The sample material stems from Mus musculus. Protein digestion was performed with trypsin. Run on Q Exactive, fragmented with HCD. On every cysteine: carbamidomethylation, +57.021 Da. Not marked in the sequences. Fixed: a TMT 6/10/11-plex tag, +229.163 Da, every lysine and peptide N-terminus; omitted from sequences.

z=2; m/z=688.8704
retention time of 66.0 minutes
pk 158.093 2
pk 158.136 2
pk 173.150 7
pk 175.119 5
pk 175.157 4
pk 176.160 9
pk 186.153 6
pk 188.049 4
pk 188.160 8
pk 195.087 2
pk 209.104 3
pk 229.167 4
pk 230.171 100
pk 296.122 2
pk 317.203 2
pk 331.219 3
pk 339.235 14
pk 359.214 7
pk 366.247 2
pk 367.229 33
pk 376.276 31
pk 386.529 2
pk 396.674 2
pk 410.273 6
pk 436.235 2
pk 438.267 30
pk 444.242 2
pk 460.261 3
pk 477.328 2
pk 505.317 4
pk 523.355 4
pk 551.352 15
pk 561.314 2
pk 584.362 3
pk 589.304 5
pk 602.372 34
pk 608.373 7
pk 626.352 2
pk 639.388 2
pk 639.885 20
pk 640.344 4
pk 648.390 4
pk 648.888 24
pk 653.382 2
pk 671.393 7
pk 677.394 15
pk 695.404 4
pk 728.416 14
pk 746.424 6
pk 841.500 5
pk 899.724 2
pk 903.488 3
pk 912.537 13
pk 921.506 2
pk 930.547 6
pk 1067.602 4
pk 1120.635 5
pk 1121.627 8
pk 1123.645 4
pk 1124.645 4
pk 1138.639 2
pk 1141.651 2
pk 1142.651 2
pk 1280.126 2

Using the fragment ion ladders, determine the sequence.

The precursor at m/z 688.8704, charge 2+, has a neutral mass of 1375.726 Da.

Here is the y series, read from the C-terminus and starting from water plus a proton (19.018):
y1 376.276: +357.258 = K(+229.16)
y2 505.317: +129.041 = E
y3 602.372: +97.055 = P
From the last y ion to the intact peptide (MH+): 774.36 = an unresolved gap

For the b series, read from the N-terminus and start from a proton (1.007):
b1 367.229: +366.222 = H with the terminal +229.16
b2 438.267: +71.038 = A
b3 551.352: +113.085 = L/I
b4 608.373: +57.021 = G

From b 608.373, y 602.372 and the neutral mass: 167.00 = S(+79.97)

HALGS(ph)PEK, calculated mass 1375.727 Da, is the peptide that was matched. Telling L from I takes more than these masses.

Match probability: 0.99
Explained peaks:
mz,ion
230.171,cleaved tag
339.235,a1
367.229,b1
376.276,y1
410.273,a2
438.267,b2
505.317,y2
523.355,a3
551.352,b3
584.362,y3-H2O
602.372,y3
608.373,b4
639.885,p-H3PO4^2
671.393,y4-H3PO4
677.394,b5-H3PO4
728.416,y5-H3PO4
841.500,y6-H3PO4
903.488,b7-H3PO4
912.537,y7-H3PO4